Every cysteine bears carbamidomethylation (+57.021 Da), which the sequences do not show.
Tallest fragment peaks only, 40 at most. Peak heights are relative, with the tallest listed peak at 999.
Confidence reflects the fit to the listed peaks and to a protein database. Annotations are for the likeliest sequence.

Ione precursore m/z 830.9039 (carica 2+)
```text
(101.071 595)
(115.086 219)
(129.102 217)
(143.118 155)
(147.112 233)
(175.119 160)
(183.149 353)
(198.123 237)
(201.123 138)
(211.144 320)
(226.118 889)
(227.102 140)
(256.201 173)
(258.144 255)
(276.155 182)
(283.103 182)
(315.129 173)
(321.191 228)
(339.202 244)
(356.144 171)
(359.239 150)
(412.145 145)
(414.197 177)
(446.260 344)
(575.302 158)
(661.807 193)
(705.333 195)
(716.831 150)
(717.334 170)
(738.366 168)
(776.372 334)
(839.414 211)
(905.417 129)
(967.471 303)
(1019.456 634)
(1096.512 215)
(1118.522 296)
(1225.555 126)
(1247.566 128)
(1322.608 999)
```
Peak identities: imm(Q) = 101.071; y1-H2O = 129.102; y1 = 147.112; a2 = 183.149; internal PQ-CO = 198.123; b2 = 211.144; internal PQ = 226.118; internal PE = 227.102; y2-H2O = 258.144; y2 = 276.155; b3-H2O = 321.191; b3 = 339.202; internal PEE = 356.144; y4 = 446.260; y5 = 575.302; y12++ = 661.807; y13-H2O++ = 716.831; y13-H2O++ M+1 = 717.334; y6 = 738.366; y7 = 839.414; y9 = 967.471; y10 = 1096.512; y11 = 1225.555; y12 = 1322.608
ID: LPQPEEGATYEGIQ[Deamidated]K (weak, 50%) or IPQPEEGATYEGIQ[Deamidated]K (weak, 50%)
Precursor neutral mass: 1659.793 Da

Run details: The sample derives from Homo sapiens. The protease used was trypsin. Fragmented using HCD.